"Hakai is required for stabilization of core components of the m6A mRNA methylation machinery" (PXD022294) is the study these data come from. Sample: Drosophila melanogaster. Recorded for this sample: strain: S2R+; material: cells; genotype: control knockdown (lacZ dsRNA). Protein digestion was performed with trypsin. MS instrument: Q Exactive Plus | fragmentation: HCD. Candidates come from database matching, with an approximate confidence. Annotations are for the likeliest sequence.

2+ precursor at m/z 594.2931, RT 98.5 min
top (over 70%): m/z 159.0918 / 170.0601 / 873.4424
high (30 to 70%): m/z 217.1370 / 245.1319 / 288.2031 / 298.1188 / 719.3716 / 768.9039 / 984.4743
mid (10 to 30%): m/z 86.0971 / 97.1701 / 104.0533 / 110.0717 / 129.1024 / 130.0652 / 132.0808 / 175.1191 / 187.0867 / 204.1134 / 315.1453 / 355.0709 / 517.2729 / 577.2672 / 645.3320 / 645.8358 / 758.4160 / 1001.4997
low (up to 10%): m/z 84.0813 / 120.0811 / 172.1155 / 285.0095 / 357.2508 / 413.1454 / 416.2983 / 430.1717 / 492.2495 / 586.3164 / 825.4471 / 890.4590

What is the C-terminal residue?
Arginine [R].

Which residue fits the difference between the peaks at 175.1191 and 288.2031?
Taking the difference yields 113.0840, in agreement with leucine or isoleucine (L/I), residue mass 113.0841.

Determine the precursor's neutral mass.
The expression (m/z − 1.00728) × 2 evaluates to 1186.572 Da.

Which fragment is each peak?
175.1191 (y1 +R) | 288.2031 (y2 +I) | 517.2729 (y4 +ND) | 645.3320 (y5 +Q) | 758.4160 (y6 +I) | 873.4424 (y7 +D) | 1001.4997 (y8 +Q) | 315.1453 (b2 +WQ) | 430.1717 (b3 +D) | 984.4743 (y8-NH3) | 492.2495 (y8-H2O^2) | 298.1188 (b2-NH3) | 413.1454 (b3-NH3) | 86.0971 (imm(L/I)) | 159.0918 (imm(W))

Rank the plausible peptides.
WQDIQNDIR [almost certain, 99%]

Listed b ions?
b2 and b3.